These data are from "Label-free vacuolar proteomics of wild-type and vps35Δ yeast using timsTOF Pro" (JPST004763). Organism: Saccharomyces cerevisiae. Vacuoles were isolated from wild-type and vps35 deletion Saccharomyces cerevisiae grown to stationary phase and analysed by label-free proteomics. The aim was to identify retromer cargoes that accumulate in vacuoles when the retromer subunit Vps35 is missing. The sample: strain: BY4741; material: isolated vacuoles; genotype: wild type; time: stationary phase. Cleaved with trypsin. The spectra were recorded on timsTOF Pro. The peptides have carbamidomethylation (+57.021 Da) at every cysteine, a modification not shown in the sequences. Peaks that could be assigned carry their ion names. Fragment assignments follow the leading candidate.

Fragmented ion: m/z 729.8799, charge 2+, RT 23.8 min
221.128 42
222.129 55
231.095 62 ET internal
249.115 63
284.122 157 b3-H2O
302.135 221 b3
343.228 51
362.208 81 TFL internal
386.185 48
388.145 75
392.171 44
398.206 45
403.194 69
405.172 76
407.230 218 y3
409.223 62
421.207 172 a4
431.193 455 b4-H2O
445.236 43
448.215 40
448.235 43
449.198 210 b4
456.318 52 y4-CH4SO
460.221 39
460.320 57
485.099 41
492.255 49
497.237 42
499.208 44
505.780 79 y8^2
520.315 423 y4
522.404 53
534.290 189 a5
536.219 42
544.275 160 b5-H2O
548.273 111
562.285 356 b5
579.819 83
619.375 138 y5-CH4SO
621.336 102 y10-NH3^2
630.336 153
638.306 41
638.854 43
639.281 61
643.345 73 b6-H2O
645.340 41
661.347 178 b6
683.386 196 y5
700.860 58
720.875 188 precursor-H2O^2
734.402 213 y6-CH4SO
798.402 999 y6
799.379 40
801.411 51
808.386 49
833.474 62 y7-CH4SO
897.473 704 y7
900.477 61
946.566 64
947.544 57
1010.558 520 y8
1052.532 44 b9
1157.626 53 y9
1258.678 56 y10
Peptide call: AETFLVDYLM(ox)LK - confident
Modifications: oxidation on M10; Monoisotopic mass: 1457.7476 Da; Intensity explained: 76%; Source protein: Malate dehydrogenase, peroxisomal (MDH3, P32419); Taxon: Saccharomyces cerevisiae; Precursor neutral mass: 1457.745 Da; Residues whose order the peaks leave open: A1-E2, M10-K12